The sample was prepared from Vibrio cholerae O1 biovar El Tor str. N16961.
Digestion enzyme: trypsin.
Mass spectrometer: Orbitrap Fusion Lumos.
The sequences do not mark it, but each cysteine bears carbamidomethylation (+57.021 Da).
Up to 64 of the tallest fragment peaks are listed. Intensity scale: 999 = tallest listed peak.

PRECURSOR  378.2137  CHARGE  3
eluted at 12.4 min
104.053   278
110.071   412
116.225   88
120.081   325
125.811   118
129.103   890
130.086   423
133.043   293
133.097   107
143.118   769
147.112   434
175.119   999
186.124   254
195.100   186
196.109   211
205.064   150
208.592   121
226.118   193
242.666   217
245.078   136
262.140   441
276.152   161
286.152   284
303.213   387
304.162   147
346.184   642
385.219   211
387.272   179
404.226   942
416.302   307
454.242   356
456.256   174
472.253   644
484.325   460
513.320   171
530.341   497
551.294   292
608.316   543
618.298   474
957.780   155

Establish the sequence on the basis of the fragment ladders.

From precursor m/z 378.2137 and charge 3+, the neutral mass comes to 1131.619 Da.

y ladder as read from the C-terminus, with water plus a proton (19.018) as the base:
y1 175.119: +156.101 = R
y2 303.213: +128.094 = K
y3 416.302: +113.089 = L/I
y4 530.341: +114.039 = N
Last y ion to MH+: 602.29 = an open gap

Reading from the N-terminal end, the b series starts at a proton (1.007):
b2 286.152: +285.145 = tentatively E + R, or V + W, order unknown
b3 385.219: +99.067 = V
b4 472.253: +87.034 = S

b 472.253 plus y 530.341 differs from the neutral mass plus two protons by 131.04 = M

Sequence with mass gaps: {285.145}VSMNLKR. Read L as L or I.

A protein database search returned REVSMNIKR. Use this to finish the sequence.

285.145: RE, 285.144 by calculation
The peptide's calculated mass is 1131.618 Da.

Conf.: 99%
Labelled peaks: 104.053 = imm. M, 175.119 = y1, 286.152 = b2, 303.213 = y2, 385.219 = b3, 416.302 = y3, 454.242 = b4-H2O, 472.253 = b4, 513.320 = y4-NH3, 530.341 = y4